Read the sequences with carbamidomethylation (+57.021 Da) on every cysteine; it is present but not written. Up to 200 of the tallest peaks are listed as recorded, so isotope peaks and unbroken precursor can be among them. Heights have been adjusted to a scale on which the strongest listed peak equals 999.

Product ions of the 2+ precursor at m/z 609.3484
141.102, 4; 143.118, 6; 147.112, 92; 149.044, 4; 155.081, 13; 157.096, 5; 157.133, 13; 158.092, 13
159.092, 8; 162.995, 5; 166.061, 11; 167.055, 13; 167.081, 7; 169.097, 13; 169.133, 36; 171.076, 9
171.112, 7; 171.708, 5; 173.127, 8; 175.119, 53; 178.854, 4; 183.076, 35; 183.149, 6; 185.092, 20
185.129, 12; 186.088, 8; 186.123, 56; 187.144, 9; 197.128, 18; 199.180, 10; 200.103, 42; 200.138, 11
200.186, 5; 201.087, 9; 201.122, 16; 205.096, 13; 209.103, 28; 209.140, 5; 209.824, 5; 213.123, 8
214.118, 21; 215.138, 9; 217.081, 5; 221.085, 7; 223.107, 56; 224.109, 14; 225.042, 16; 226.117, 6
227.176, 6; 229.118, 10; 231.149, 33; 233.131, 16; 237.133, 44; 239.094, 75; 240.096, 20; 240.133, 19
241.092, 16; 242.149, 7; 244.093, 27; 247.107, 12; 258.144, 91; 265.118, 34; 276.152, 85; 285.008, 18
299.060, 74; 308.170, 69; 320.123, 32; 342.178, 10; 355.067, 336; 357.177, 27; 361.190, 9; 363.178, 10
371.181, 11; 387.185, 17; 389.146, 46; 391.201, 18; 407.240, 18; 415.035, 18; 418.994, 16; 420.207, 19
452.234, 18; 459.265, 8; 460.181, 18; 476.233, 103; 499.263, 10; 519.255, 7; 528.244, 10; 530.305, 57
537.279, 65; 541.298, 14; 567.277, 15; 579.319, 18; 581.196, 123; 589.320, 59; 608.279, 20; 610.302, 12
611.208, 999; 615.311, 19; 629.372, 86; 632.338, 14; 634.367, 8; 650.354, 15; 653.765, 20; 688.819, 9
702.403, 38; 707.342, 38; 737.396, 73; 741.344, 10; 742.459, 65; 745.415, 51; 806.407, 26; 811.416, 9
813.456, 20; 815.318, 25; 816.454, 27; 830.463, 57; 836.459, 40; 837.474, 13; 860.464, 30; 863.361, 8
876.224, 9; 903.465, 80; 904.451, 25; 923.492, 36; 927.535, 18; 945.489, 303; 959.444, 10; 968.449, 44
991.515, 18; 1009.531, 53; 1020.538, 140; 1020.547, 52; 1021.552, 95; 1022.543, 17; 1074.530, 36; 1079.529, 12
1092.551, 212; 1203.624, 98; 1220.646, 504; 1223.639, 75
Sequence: MTSRLRALGGR
Est. probability: 90%
Calculated monoisotopic mass: 1216.6823 Da
Precursor error: -0.0 ppm
Matched intensity: 8%
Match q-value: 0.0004
Protein: Tyrosine-protein phosphatase non-receptor type 3 (PTPN3, P26045)
Position in protein: 1-11
Organism: Homo sapiens
Precursor neutral mass: 1216.682 Da
Fragment annotation: y1-17 = 158.092, y1 = 175.119, b3 = 320.123, b4 = 476.233, b5 = 589.320, y6 = 629.372, y7 = 742.459, b6 = 745.415, b7 = 816.454

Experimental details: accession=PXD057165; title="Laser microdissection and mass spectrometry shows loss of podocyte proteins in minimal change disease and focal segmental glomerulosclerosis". The sample is from Homo sapiens. Conditions of this sample: material: kidney glomeruli (laser-microdissected, FFPE biopsy); clinical group: control (time zero kidney transplant). The protease here was trypsin. Measured on Q Exactive.